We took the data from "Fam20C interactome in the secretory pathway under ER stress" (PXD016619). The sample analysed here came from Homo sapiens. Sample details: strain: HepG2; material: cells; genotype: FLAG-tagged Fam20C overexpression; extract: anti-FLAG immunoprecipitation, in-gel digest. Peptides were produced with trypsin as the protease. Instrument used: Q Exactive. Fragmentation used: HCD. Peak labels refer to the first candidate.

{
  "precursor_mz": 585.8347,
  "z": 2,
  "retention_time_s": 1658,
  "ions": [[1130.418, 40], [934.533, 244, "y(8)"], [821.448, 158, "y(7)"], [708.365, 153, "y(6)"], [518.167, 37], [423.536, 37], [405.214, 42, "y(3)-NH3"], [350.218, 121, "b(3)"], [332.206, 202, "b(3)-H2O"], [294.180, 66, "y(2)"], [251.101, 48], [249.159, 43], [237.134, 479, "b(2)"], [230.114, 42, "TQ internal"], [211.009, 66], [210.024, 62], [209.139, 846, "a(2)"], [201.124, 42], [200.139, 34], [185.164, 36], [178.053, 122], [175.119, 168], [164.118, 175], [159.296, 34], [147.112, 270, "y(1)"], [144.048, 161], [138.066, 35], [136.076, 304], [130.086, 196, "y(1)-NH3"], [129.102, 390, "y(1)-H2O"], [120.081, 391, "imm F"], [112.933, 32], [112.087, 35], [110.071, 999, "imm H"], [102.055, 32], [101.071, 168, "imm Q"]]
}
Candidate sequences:
  HVILGTQQFK 99%
PTMs: none
Elemental formula: C54H87N15O14
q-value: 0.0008
Organism: Homo sapiens
Measured neutral mass: 1169.655 Da